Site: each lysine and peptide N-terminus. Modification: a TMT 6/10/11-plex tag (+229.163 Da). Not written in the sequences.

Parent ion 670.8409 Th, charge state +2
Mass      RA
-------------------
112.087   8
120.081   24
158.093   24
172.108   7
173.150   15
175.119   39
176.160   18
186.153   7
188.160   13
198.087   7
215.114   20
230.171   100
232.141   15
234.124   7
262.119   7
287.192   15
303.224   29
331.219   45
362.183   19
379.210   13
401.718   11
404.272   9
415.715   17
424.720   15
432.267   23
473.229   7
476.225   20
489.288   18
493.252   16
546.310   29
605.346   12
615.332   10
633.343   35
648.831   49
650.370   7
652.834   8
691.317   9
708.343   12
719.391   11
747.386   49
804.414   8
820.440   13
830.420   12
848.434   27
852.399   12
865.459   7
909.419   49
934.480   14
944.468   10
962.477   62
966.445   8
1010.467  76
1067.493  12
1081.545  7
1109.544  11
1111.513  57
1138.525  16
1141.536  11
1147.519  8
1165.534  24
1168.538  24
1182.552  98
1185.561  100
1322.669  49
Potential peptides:
  TTGGSNTNFGR: confident
Formula: C52[13C]4H90N17[15N]O20
Calculated mass: 1339.6683 Da
Error: -0.8 ppm
Bond coverage: 10 of 10
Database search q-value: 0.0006
Source protein: Collagen type V alpha 2 chain (COL5A2, A0A8C0N620)
Residues: 99-109
Protein's organism: Canis lupus
Residues whose order the peaks leave open: none
Matched peaks: 112.087 [R-NH3 immonium], 120.081 [F immonium], 158.093 [y1-NH3], 175.119 [y1], 215.114 [y2-NH3], 230.171 [tag ion], 232.141 [y2], 234.124 [internal NF-CO], 262.119 [internal NF], 303.224 [a1], 331.219 [b1], 362.183 [y3-NH3], 379.210 [y3], 404.272 [a2], 432.267 [b2], 476.225 [y4-NH3], 489.288 [b3], 493.252 [y4], 546.310 [b4], 605.346 [a5], 615.332 [b5-H2O], 633.343 [b5], 691.317 [y6-NH3], 708.343 [y6], 719.391 [a6], 747.386 [b6], 820.440 [a7], 830.420 [b7-H2O], 848.434 [b7], 852.399 [y8], 909.419 [y9], 934.480 [a8], 944.468 [b8-H2O], 962.477 [b8], 1010.467 [y10], 1081.545 [a9], 1109.544 [b9]

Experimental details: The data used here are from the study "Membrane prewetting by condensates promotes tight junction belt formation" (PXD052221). Species of origin: Canis lupus familiaris. The digest was prepared with trypsin. Instrument = Orbitrap Fusion Lumos.